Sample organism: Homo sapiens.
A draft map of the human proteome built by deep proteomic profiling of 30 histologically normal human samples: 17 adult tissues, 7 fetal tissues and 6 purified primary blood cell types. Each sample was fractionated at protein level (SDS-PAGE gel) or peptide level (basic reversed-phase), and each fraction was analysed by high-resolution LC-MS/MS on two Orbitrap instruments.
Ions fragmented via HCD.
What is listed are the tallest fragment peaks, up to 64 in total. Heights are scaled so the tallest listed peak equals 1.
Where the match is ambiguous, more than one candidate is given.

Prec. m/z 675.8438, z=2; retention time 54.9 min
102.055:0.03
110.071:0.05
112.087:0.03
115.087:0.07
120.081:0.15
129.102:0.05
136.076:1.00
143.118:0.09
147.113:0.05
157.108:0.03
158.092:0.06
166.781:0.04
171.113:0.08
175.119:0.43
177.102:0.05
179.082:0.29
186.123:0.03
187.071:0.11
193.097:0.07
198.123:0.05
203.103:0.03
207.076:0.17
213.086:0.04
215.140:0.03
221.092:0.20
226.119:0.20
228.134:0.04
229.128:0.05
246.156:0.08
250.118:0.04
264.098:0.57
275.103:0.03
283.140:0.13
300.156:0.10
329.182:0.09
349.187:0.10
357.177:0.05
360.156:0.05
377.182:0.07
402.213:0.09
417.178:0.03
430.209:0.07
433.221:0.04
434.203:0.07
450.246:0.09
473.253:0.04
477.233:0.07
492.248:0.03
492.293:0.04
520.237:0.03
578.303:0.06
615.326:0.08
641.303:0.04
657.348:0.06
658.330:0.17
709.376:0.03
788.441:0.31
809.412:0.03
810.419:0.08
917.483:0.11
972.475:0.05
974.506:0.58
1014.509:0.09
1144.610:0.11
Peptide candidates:
1. [Carbamyl]-YGLGELPQGFAR (99%)
Modified residues: carbamylation on the N-terminus
Elemental formula: C61H91N17O18
Calculated mass: 1349.6728 Da
Share of listed intensity explained: 74%
Stretches of unproven order: L6-P7, G9-F10
Fragment assignments: immonium E (102.055), immonium R-NH3 (112.087), immonium F (120.081), immonium Y (136.076), int. GL-CO (143.118), y1-H2O (157.108), y1-NH3 (158.092), int. GL (171.113), y1 (175.119), a1 (179.082), int. GE (187.071), int. PQ-CO (198.123), b1 (207.076), int. PQ (226.119), int. GLG (228.134), y2-NH3 (229.128), y2 (246.156), b2 (264.098), int. PQG (283.140), int. LGE (300.156), a3 (349.187), int. GLGE (357.177), b3 (377.182), int. PQGF (430.209), y4-NH3 (433.221), b4 (434.203), y4 (450.246), y5 (578.303), y7 (788.441), y8 (917.483), y9 (974.506), y11 (1144.610)